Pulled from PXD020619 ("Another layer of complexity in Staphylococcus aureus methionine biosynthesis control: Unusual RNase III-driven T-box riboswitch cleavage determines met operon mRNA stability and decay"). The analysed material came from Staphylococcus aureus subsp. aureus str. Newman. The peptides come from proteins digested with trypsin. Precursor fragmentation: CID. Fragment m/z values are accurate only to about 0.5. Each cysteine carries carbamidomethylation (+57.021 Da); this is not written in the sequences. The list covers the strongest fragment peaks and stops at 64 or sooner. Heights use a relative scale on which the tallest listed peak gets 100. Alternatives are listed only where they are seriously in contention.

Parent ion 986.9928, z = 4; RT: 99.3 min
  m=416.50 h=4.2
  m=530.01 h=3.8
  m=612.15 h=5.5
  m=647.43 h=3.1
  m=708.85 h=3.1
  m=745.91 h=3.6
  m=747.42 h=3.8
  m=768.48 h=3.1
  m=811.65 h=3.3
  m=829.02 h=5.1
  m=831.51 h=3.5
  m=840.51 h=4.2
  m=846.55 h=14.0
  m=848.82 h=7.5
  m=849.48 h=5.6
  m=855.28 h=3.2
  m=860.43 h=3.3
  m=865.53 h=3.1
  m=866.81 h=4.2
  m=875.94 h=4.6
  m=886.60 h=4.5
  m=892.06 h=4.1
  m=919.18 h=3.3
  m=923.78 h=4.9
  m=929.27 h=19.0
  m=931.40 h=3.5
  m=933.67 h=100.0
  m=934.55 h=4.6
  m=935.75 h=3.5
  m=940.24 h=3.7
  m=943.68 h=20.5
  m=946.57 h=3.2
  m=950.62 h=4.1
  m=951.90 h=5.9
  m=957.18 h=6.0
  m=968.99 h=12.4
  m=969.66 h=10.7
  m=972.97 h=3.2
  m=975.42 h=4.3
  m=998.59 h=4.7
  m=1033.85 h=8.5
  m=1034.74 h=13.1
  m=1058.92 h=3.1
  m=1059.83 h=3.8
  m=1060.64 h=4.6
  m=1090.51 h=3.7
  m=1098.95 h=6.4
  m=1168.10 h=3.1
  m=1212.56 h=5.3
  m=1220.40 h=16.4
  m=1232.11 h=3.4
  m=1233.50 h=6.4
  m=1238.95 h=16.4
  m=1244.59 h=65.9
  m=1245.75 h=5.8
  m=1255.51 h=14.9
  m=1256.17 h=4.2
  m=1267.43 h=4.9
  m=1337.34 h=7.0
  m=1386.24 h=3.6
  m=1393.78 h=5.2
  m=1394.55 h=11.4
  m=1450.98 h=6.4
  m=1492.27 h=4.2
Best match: LTPPR[Label:13C(6)15N(4)]QENVLNYANEQLEEQNSK[Label:13C(6)15N(2)]GDNVVDINSYK[Label:13C(6)15N(2)] (99%)
PTMs: a heavy SILAC label on R5, a heavy SILAC label on K23 and a heavy SILAC label on K34
Chemical formula: C149[13C]18H264N40[15N]8O61
Calculated monoisotopic mass: 3943.9398 Da
Explained intensity: 33%
Cleavages seen: 11 of 33
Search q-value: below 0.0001
Protein match: Phage cI-like repressor (NWMN_1921, A0A0H3KDZ7)
Location: 84-117
Taxon: Staphylococcus aureus
Observed mass: 3943.942 Da
Stretches of unproven order: L1-T2, P3-N8, N14-Q16, L17-E18, E19-V27, D29-K34
Explained peaks:
747.42 y6
846.55 y7
946.57 b8
968.99 y17-H2O^2
1033.85 b27^3
1034.74 y18^2
1060.64 b18^2
1220.40 y21^2
1244.59 y32^3
1255.51 y22^2
1337.34 y23^2
1394.55 y24^2
1450.98 y25^2